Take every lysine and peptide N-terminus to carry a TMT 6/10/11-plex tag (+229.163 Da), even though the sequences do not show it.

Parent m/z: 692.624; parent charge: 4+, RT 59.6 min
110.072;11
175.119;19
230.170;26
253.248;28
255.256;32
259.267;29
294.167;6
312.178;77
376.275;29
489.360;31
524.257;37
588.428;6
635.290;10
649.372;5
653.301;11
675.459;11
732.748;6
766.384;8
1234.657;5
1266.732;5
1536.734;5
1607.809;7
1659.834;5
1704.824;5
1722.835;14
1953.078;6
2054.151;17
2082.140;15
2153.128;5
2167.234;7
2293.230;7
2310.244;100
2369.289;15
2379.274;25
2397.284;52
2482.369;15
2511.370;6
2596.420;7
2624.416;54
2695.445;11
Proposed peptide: VVSAAGW(+31.99)TATHYATQLTVDGTK
Confidence in the match: 0.30
Neutral mass: 2766.467 Da
Fragment annotation: 110.072: immonium H, 230.170: tag ion, 376.275: y1, 649.372: y4, 1659.834: b14-H2O

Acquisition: Source species: Lathyrus oleraceus subsp. oleraceus. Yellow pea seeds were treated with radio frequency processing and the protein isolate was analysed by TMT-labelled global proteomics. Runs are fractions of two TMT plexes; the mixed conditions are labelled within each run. Sample details: material: seed protein isolate. Digestion of the proteins employed trypsin. Instrument = Q Exactive.